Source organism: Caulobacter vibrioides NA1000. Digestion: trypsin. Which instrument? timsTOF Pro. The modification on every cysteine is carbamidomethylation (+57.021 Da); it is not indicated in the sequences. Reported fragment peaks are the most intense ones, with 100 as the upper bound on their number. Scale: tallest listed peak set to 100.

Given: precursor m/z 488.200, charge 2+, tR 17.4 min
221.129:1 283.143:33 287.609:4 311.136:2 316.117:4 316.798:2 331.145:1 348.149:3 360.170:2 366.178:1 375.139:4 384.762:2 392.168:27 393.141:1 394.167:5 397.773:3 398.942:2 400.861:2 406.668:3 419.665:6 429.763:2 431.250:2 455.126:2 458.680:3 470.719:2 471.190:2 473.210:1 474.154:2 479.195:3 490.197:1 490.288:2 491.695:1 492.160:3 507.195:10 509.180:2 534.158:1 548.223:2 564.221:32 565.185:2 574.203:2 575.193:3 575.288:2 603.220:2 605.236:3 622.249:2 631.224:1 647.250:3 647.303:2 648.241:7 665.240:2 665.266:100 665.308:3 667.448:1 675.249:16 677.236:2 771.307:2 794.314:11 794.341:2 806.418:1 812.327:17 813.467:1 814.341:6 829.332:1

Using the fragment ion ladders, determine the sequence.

In neutral form, the 2+ precursor at m/z 488.200 has a mass of 974.385 Da.

y ions in order from the C-terminus, measured from water plus a proton (19.018):
y? 392.168: +373.150 = a stretch that the mass alone does not identify
y? 507.195: +115.027 = D
y? 564.221: +57.026 = G
y? 665.266: +101.045 = T
y? 812.327: +147.061 = F
From the final y ion to the whole peptide (MH+): 163.07 = Y

What the steps support is YFTGD[373.150 Da]; they leave the rest open.

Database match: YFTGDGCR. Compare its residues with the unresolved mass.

373.150 Da is GC(+57.02)R, whose residues add up to 373.153.
The peptide's calculated mass is 974.392 Da.

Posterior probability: 99%
Interpreted peaks:
283.143	a2
311.136	b2
375.139	y3-NH3
392.168	y3
394.167	b3-H2O
406.668	y7++
479.195	p-H2O++
507.195	y4
564.221	y5
647.250	y6-H2O
648.241	y6-NH3
665.266	y6
794.314	y7-H2O
812.327	y7